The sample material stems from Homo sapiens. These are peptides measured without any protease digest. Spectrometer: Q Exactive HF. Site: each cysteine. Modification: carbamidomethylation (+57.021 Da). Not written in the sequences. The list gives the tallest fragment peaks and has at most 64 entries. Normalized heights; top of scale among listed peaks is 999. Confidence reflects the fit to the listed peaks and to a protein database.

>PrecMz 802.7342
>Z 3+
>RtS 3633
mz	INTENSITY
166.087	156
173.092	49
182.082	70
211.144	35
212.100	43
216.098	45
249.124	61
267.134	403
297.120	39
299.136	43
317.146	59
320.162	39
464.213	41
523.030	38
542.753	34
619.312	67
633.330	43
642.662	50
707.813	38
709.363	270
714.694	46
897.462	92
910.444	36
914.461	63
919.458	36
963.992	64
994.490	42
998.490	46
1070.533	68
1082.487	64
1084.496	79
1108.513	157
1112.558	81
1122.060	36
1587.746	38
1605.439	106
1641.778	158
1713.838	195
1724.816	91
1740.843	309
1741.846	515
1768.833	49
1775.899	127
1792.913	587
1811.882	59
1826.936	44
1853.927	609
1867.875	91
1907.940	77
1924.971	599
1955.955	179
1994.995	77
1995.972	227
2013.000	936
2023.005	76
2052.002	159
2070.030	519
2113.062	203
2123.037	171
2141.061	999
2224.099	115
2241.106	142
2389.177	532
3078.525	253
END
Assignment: (-17.03)-QKRTPDFHDKYGNAVLASGATF (fairly confident, 90%)
PTMs: cyclisation to pyroglutamate on the N-terminus | Molecular formula: C108H160N30O33 | Precursor mass error: +1.8 ppm | Matched intensity: 37% | Cleavages seen: 8 of 21
Peak labels: 1853.927 -> b16 | 1924.971 -> b17 | 1741.846 -> b15 13C | 267.134 -> y2 | 1740.843 -> b15 | 709.363 -> b6 | 2123.037 -> b20-NH3 | 2052.002 -> b19-NH3 | 1641.778 -> b14 | 1108.513 -> b9 | 166.087 -> y1 | 2241.106 -> b21 | 1907.940 -> b17-NH3 | 1070.533 -> b20++ | 249.124 -> y2-H2O | 317.146 -> int SGAT | 216.098 -> int ASG | 464.213 -> y5-H2O | 320.162 -> y3-H2O